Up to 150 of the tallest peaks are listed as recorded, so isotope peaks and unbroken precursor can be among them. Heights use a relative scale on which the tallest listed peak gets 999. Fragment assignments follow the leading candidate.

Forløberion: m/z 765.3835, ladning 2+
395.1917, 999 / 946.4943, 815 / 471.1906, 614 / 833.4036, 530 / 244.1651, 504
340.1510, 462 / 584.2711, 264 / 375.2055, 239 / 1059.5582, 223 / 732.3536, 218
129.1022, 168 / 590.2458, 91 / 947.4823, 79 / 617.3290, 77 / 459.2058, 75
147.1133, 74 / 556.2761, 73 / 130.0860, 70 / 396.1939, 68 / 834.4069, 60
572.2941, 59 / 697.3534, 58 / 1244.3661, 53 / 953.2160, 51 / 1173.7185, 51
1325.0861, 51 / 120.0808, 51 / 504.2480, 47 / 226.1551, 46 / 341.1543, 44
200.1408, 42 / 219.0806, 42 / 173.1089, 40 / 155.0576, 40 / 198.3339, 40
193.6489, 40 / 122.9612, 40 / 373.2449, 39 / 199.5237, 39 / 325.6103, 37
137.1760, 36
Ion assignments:
129.1022,y1-H2O
130.0860,y1-NH3
147.1133,y1
226.1551,y2-H2O
244.1651,y2
340.1510,b3
341.1543,b3 M+1
375.2055,y3
459.2058,int(TDIE)
471.1906,b4
504.2480,y4
556.2761,a5
584.2711,b5
617.3290,y5
697.3534,b6
732.3536,y6
833.4036,y7
834.4069,y7 M+1
946.4943,y8
1059.5582,y9
Peptide: (-17.03)-QIDMIITDIEMPK
Assignment confidence: 99%
Error: +0.5 ppm
Intensity explained: 70%
Protein match: Chemotaxis protein CheV (cheV, P37599)
Residues: 228-240
Taxon: Bacillus subtilis
Observed mass: 1528.752 Da
Residues whose order the peaks leave open: Q1-D3

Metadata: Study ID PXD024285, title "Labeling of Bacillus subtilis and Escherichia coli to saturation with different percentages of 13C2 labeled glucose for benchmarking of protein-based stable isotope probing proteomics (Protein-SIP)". The study's record names Escherichia coli and Bacillus subtilis subsp. subtilis 6051-HGW. Conditions of this sample: strain: ATCC 6051; material: cells; medium: Bacillus minimal medium with glucose; treatment: glucose-2-13C labeling; dose: 0% 13C2 glucose (natural abundance). The enzyme used for digestion was trypsin. Instrument: Q Exactive Plus (fragmentation by HCD).